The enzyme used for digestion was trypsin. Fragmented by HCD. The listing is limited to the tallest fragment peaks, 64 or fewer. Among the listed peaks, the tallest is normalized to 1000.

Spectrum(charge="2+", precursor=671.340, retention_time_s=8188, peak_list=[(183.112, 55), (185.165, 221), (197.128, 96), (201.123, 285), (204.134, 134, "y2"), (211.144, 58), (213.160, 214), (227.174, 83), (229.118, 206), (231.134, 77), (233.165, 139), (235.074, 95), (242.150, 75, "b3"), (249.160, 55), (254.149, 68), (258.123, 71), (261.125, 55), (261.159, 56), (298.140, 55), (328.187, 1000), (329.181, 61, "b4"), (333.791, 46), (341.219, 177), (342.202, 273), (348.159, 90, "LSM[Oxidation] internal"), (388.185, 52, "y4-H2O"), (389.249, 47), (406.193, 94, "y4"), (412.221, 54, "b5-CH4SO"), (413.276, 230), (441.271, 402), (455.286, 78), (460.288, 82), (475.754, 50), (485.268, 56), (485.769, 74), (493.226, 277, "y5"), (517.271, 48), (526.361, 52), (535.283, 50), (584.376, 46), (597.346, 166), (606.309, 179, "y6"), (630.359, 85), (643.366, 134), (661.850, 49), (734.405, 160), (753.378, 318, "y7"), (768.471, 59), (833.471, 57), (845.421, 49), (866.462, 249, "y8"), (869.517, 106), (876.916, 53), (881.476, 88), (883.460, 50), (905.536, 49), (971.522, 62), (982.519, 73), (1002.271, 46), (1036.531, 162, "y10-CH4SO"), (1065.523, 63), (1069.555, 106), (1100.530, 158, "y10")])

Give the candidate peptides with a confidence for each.
GALSM[Oxidation]LFLSSDGK, probability 99%